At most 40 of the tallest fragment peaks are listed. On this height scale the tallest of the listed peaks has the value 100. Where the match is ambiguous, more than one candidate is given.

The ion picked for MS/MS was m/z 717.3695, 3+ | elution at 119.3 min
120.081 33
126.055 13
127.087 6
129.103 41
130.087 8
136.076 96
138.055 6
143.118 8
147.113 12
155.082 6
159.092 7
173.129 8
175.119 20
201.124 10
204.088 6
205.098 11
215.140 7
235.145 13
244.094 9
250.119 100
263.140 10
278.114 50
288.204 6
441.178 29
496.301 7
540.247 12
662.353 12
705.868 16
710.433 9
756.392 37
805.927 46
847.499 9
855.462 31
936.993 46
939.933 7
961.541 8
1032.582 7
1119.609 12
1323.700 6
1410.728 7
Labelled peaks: 175.119 [y1 +R]; 288.204 [y2 +L]; 496.301 [y4 +AH]; 710.433 [y6 +TL]; 847.499 [y7 +H]; 961.541 [y8 +N]; 1032.582 [y9 +A]; 1119.609 [y10 +S]; 1323.700 [y12 +GF]; 662.353 [y12++]; 1410.728 [y13 +S]; 705.868 [y13++]; 756.392 [y14++ +T]; 805.927 [y15++ +V]; 855.462 [y16++ +V]; 936.993 [y17++ +Y]; 278.114 [b2 +(cam)-GY]; 441.178 [b3 +Y]; 540.247 [b4 +V]; 250.119 [a2]; 173.129 [internal VT-CO]; 201.124 [internal VT]; 205.098 [internal GF]; 215.140 [internal TL]; 235.145 [internal YV-CO]; 263.140 [internal YV]; 120.081 [Imm-F]; 136.076 [Imm-Y]
Candidate: (cam)-GYYVVTSGFSANHTLAHLR
Match probability: 0.60
Other candidates: another sequence or form, 0.40

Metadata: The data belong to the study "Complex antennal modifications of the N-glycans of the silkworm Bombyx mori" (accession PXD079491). In terms of species, the sample is from Bombyx mori. The sample: extract: HILIC glycopeptide enrichment, trypsin in-solution digest. Protease: trypsin. Measured on Q Exactive HF (HCD).